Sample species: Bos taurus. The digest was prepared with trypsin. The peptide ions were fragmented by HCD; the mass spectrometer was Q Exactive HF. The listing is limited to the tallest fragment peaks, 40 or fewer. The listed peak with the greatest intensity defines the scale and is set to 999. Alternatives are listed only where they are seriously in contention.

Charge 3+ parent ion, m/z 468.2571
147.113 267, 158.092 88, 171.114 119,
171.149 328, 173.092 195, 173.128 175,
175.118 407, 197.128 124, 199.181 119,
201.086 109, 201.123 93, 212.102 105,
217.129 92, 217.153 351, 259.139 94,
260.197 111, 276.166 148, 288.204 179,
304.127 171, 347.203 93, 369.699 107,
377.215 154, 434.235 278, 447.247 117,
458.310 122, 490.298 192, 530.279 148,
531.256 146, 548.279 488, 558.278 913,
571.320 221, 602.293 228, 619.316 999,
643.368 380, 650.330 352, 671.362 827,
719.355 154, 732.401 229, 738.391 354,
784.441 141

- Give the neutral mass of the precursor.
  Applying (m/z − 1.00728) × 3 yields 1401.749 Da.

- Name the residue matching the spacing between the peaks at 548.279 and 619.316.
  The distance between the peaks is 71.037, which fits the residue mass of alanine (A), 71.037.

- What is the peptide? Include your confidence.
  RWSQLLANSATR
Estimated confidence: high, 99%
Other candidates: none found

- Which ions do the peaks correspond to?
  y1-NH3 (158.092); int. AT (173.092); y1 (175.118); y2-NH3 (259.139); y2 (276.166); y3 (347.203); y4 (434.235); a4 (530.279); y5-NH3 (531.256); y5 (548.279); b4 (558.278); y6-NH3 (602.293); y6 (619.316); a5 (643.368); b5 (671.362); y7 (732.401); b6 (784.441)

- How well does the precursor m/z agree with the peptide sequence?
  The calculated m/z comes out at 468.2565, for an error of +1.3 ppm.

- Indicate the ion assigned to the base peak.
  The ion observed at m/z 619.316 is y6. It represents the last 6 residues (ANSATR), charge 1+.

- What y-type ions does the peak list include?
  y1, y2, y3, y4, y5, y6 and y7.

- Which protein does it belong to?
  Spectrin alpha chain, non-erythrocytic 1 (SPTAN1, A0A3Q1N827), residues 2069 to 2080.